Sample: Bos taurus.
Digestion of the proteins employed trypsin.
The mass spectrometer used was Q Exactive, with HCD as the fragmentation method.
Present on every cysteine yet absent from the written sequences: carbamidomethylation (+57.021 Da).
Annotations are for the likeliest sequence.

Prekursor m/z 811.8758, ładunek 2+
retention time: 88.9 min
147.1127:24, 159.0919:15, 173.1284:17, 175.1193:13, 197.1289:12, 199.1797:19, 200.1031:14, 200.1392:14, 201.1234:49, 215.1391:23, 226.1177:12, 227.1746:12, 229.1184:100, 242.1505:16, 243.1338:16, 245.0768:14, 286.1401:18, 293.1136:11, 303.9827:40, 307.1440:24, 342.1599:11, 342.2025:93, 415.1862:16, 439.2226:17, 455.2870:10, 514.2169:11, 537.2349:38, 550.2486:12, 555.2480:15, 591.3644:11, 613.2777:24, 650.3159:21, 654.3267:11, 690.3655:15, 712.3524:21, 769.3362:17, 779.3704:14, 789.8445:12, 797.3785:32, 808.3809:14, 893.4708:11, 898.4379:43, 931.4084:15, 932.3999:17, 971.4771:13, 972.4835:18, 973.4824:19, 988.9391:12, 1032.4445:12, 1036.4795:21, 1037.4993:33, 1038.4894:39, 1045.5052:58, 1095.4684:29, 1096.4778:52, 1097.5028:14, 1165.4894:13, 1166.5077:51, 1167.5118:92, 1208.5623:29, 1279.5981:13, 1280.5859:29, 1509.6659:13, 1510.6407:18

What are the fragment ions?
y1 at 147.1127, y2 at 307.1440, y4 at 537.2349, y5 at 650.3159, y6 at 797.3785, y7 at 898.4379, y8 at 1045.5052, y9 at 1208.5623, y12 at 1509.6659, b3 at 286.1401, b4 at 415.1862, y6-H2O at 779.3704

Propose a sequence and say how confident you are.
IGDEYFTFITECK
Match confidence: very high
Likely co-fragmented peptide: DLLIAYYDVDYEK [z=2] - b2 at 229.1184, b3 at 342.2025, y3 at 439.2226, b4 at 455.2870, y7 at 931.4084